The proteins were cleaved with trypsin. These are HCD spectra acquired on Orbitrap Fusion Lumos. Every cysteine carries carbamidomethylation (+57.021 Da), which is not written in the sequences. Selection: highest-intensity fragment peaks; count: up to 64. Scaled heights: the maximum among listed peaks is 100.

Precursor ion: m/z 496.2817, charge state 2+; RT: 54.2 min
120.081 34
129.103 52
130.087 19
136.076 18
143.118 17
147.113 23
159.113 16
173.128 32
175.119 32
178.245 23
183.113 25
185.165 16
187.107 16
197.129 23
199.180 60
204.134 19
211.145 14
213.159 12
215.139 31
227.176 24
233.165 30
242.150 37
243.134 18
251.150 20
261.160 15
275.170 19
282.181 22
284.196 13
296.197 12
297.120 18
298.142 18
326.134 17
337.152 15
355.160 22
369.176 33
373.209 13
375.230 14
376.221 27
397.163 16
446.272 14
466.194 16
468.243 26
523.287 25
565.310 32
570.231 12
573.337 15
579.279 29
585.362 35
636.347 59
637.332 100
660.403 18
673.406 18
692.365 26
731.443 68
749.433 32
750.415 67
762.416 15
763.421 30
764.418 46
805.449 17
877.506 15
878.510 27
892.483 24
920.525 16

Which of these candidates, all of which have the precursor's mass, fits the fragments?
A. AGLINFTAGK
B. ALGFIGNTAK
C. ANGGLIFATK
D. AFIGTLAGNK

The answer is A, AGLINFTAGK.

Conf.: 0.99
Assigned peaks:
120.081 → F immonium
129.103 → y1-H2O
130.087 → y1-NH3
147.113 → y1
187.107 → y2-NH3
204.134 → y2
242.150 → b3
275.170 → y3
284.196 → internal GLI
376.221 → y4
523.287 → y5
637.332 → y6
750.415 → y7
920.525 → y9